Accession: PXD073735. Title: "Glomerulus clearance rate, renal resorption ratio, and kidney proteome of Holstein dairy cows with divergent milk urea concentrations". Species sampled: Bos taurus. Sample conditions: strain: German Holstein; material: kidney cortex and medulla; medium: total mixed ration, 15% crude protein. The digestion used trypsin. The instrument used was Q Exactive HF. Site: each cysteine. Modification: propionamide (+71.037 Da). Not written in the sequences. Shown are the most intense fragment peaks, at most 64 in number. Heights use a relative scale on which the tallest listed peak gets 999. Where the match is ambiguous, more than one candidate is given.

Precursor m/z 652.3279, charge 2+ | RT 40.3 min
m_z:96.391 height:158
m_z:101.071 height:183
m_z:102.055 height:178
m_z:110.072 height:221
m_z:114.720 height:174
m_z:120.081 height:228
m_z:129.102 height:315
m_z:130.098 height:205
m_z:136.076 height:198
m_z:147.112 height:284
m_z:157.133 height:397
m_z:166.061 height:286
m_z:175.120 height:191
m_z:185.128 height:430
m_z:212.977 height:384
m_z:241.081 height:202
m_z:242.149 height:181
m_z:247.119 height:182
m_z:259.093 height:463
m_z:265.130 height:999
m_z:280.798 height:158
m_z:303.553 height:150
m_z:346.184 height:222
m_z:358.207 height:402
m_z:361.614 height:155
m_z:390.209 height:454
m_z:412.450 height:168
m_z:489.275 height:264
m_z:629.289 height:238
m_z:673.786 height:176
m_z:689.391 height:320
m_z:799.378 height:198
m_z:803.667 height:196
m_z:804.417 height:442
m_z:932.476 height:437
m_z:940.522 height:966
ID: EEIQDSLVSQR
Reliability: 0.99
Error: -0.2 ppm
Backbone bonds with an ion: 7 of 10
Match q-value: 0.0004
Source protein: Serine/threonine-protein kinase MARK2 (MARK2, A0AAA9T8T9)
Protein's organism: Bos taurus
Measured neutral mass: 1302.641 Da
Annotated peaks: 101.071 Imm-Q; 102.055 a1; 175.120 y1; 241.081 b2-H2O; 259.093 b2; 390.209 y3; 489.275 y4; 689.391 y6; 804.417 y7; 932.476 y8